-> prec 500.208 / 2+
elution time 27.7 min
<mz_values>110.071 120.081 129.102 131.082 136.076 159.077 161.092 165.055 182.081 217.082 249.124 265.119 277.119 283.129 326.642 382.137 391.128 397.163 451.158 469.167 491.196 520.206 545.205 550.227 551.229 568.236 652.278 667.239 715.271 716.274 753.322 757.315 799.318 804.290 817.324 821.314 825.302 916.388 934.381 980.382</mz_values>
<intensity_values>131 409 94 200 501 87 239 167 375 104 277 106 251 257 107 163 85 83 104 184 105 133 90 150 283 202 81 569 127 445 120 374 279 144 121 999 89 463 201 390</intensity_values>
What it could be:
* FENEM(+15.99)ATAA - 99%
Mods: oxidation on M5; Formula: C41H62N10O17S; Calculated mass: 998.4015 Da; Matched intensity: 33%; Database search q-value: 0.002; Measured neutral mass: 998.401 Da; Stretches of unproven order: F1-E2, N3-E4, A6-T7
Labelled peaks:
821.314: b7-H2O
667.239: b5
120.081: Imm-F
249.124: a2
277.119: b2
161.092: y2
520.206: b4
491.196: p-H2O++
391.128: internal-NEM(+15.99)
Likely also present: DEHSVM(+15.99)TY, 2+, precursor 499.20. Ions: y1 182.081, y2 283.129, b3 382.137, b4 469.167, b5 568.236, b6 715.271, y6 753.322

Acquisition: organism=Homo sapiens. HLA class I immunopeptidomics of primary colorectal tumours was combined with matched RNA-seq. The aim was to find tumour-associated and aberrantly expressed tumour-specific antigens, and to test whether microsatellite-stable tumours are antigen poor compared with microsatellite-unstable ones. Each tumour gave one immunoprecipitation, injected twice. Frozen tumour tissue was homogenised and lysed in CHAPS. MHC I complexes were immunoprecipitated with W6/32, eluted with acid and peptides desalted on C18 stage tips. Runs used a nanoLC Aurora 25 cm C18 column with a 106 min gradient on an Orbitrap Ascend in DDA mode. The sample: material: primary tumor tissue (large intestine); clinical group: colorectal adenocarcinoma; extract: HLA class I peptides (W6/32 immunoprecipitation). Which protease was used? None; the peptides were measured undigested. Acquisition instrument: Orbitrap Ascend.